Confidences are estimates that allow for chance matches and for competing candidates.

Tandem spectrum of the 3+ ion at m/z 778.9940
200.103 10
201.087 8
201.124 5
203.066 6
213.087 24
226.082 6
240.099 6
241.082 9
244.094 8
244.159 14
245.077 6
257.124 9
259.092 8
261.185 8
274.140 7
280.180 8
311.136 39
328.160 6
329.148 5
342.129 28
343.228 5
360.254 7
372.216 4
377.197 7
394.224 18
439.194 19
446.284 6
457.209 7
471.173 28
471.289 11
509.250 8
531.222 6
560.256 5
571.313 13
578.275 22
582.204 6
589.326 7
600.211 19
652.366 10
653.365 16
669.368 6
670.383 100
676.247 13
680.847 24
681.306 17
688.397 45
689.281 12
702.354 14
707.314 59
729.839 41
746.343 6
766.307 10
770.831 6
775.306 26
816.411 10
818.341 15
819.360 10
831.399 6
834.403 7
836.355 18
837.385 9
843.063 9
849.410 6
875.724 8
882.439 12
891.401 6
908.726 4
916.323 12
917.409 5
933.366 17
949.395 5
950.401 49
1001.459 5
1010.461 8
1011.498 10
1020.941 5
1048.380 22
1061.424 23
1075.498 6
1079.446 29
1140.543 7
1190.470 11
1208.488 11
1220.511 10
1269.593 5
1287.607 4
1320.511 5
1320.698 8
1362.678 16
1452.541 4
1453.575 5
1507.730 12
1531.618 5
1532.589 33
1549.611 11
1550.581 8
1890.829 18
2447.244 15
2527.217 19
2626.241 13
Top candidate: EAQQK[Label:2H(4)]VPDEEENEES[Phospho]DNEK[Label:2H(4)] (near certain)
Monoisotopic mass: 2333.9624 Da | Mass error: -1.0 ppm | Explained intensity: 55% | Cleavages seen: 10 of 18 | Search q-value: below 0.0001 | Protein match: DNA topoisomerase 2-alpha (TOP2A, P11388) | Location: 1092-1110 | Taxon: Homo sapiens | Precursor neutral mass: 2333.960 Da | Order taken from the database: E1-A2, P7-E11, N12-E14, E18-K19
Fragment annotation: 200.10: int. AQ; 201.09: b2; 213.09: int. PD; 226.08: int. EN-H2O; 241.08: int. EE-H2O; 244.09: int. EN; 245.08: int. DE; 257.12: int. QQ; 259.09: int. EE; 261.19: int. QK[Label:2H(4)]; 280.18: y2; 311.14: b3-H2O; 328.16: int. AQQ; 329.15: b3; 342.13: int. PDE; 360.25: int. QK[Label:2H(4)]V; 377.20: y3-NH3; 394.22: y3; 439.19: b4-H2O; 457.21: b4; 471.17: int. PDEE; 509.25: y4; 571.31: b5-H2O; 578.28: y5-H3PO4; 589.33: b5; 670.38: b6-H2O; 676.25: y5; 688.40: b6; 707.31: y6-H3PO4; 746.34: parent-H3PO4³⁺; 775.31: y13-H3PO4²⁺; 836.36: y7-H3PO4; 916.32: y7-H2O; 950.40: y8-H3PO4; 1011.50: b9-H2O; 1048.38: y8; 1079.45: y9-H3PO4; 1140.54: b10-H2O; 1208.49: y10-H3PO4; 1269.59: b11-H2O; 1287.61: b11; 1452.54: y12-H3PO4; 1549.61: y13-H3PO4

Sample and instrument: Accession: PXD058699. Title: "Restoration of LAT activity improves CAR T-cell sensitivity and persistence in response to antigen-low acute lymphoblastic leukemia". The sample comes from Homo sapiens. The digest was prepared with trypsin. The spectra were recorded on Q Exactive HF-X. Charge deconvolution was applied to those fragments whose charge was readable.